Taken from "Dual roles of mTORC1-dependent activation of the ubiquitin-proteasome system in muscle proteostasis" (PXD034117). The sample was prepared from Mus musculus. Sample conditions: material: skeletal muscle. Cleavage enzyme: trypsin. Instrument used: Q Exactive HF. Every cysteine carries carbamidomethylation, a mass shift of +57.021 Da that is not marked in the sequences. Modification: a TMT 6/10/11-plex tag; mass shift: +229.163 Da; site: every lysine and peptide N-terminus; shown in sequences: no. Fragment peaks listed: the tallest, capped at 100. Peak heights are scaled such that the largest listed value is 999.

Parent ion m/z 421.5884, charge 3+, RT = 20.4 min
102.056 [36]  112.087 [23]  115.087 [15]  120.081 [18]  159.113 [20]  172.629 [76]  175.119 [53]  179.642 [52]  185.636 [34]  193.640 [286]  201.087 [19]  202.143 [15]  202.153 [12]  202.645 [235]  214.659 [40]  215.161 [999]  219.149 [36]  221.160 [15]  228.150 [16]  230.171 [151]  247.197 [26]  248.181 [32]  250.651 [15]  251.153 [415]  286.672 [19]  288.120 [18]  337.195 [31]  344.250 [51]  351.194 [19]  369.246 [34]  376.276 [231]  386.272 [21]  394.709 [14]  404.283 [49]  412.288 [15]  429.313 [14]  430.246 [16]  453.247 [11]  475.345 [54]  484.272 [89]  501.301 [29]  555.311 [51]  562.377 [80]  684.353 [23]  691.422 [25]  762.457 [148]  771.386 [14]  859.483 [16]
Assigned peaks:
  376.276 y1 +K
  691.422 y4 +DSL
  762.457 y5 +A
  386.272 b1 +R
  193.640 b1++
  501.301 b2 +D
  251.153 b2++
  286.672 b3++ +A
  484.272 b2-NH3
  555.311 b3-NH3
  112.087 imm. R-NH3
  230.171 intact tag
Best candidate: RDADSLK - leaning